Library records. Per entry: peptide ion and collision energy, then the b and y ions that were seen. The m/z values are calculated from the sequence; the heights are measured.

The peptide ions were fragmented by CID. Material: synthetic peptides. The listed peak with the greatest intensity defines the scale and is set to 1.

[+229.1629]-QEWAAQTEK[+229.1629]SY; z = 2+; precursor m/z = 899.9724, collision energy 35
358.229 : 0.25 [b1], 487.271 : 0.65 [b2], 626.371 : 0.43 [y3], 656.840 : 0.05 [y9²⁺], 673.351 : 0.52 [b3], 744.388 : 0.60 [b4], 755.414 : 0.20 [y4], 765.919 : 1.00 [b9²⁺],
809.435 : 0.60 [b10²⁺], 815.425 : 0.38 [b5], 856.461 : 0.45 [y5], 943.484 : 0.32 [b6], 984.520 : 0.30 [y6], 1044.531 : 0.18 [b7], 1055.557 : 0.62 [y7], 1126.594 : 0.60 [y8],
1173.574 : 0.30 [b8], 1312.673 : 0.60 [y9], 1441.716 : 0.27 [y10]

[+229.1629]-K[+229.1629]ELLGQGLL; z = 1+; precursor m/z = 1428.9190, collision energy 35
587.428 : 0.25 [b1], 713.456 : 0.01 [y7], 716.471 : 0.47 [b2], 829.555 : 0.53 [b3], 942.639 : 0.68 [b4], 999.660 : 0.30 [b5], 1127.719 : 0.92 [b6], 1184.740 : 0.55 [b7],
1297.824 : 1.00 [b8]

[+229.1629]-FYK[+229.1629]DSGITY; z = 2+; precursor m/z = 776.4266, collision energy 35
283.129 : 0.02 [y2], 377.239 : 0.05 [b1], 506.779 : 0.03 [y7²⁺], 506.797 : 1.00 [b4²⁺], 540.302 : 0.04 [b2], 550.313 : 0.09 [b5²⁺], 578.824 : 0.41 [b6²⁺], 635.366 : 0.75 [b7²⁺],
655.293 : 0.02 [y6], 685.890 : 0.60 [b8²⁺], 897.560 : 0.02 [b3], 1012.551 : 0.08 [y7], 1099.619 : 0.01 [b5], 1156.640 : 0.02 [b6], 1175.615 : 0.07 [y8], 1269.724 : 0.04 [b7]

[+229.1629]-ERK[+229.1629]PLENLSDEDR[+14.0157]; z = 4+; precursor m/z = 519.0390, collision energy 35
189.135 : 0.15 [y1], 258.161 : 0.02 [b2²⁺], 304.162 : 0.17 [y2], 359.213 : 0.02 [b1], 361.574 : 0.03 [b5³⁺], 404.589 : 0.25 [b6³⁺], 433.204 : 0.16 [y3], 436.790 : 0.08 [b3²⁺],
442.603 : 0.19 [b7³⁺], 480.298 : 0.13 [b8³⁺], 496.220 : 0.02 [y8²⁺], 509.308 : 0.10 [b9³⁺], 541.858 : 0.07 [b5²⁺], 548.231 : 0.85 [y4], 572.314 : 0.02 [y12³⁺], 590.665 : 0.48 [b11³⁺],
606.379 : 0.05 [b6²⁺], 629.007 : 1.00 [b12³⁺], 635.263 : 0.24 [y5], 663.401 : 0.06 [b7²⁺], 719.943 : 0.02 [b8²⁺], 748.347 : 0.04 [y6], 763.459 : 0.01 [b9²⁺], 820.972 : 0.04 [b10²⁺],
862.390 : 0.04 [y7]

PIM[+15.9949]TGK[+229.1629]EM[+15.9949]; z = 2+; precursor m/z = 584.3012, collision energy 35
166.053 : 0.02 [y1], 211.144 : 0.14 [b2], 295.096 : 0.04 [y2], 355.191 : 0.01 [y4²⁺], 358.180 : 0.45 [b3], 405.715 : 0.04 [y5²⁺], 437.257 : 0.24 [b6²⁺], 459.227 : 0.13 [b4],
479.233 : 0.90 [y6²⁺], 501.778 : 1.00 [b7²⁺], 516.249 : 0.09 [b5], 535.775 : 0.21 [y7²⁺], 652.354 : 0.14 [y3], 709.375 : 0.37 [y4], 810.423 : 0.72 [y5], 873.507 : 0.11 [b6],
957.458 : 0.39 [y6], 1002.549 : 0.13 [b7]